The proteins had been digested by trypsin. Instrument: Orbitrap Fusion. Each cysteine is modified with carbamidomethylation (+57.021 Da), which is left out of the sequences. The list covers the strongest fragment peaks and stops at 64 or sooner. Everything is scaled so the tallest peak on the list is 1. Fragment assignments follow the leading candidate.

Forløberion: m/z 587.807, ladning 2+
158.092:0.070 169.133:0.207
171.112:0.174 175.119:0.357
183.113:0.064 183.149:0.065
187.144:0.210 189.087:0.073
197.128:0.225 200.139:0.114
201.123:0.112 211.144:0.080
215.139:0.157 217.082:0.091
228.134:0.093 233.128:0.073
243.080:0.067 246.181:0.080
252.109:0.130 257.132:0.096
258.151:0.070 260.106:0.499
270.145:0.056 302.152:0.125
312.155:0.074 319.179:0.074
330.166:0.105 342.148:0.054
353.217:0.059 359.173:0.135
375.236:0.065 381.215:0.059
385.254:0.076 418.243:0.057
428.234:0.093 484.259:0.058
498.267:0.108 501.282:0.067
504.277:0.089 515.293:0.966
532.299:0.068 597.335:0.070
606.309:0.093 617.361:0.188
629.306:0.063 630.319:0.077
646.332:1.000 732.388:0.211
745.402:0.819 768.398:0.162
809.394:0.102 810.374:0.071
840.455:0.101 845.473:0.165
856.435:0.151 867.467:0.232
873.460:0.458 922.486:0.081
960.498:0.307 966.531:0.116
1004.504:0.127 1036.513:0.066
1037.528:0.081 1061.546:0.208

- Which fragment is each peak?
  175.119 y1 +R, 418.243 y4 +ATA, 515.293 y5 +P, 258.151 y5++, 646.332 y6 +M, 745.402 y7 +V, 873.460 y8 +Q, 1004.504 y9 +M, 171.112 b2 +GL, 302.152 b3 +M, 158.092 y1-NH3, 498.267 y5-NH3, 629.306 y6-NH3, 856.435 y8-NH3, 428.234 y8-H2O++, 200.139 int QV-CO, 228.134 int QV, 260.106 int MQ, 270.145 int PAT, 359.173 int MQV

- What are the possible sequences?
  1. GLMQVMPATAR (prob. 99%)

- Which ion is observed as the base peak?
  Peak at m/z 646.332, assigned y6: the last 6 residues (MPATAR), charge 1+.

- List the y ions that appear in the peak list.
  y1, y4, y5, y6, y7, y8 and y9.

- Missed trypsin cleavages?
  Zero.

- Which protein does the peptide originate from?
  Transglycosylase, Slt family (SPO3555, Q5LMK8, Ruegeria pomeroyi), residues 528 to 538.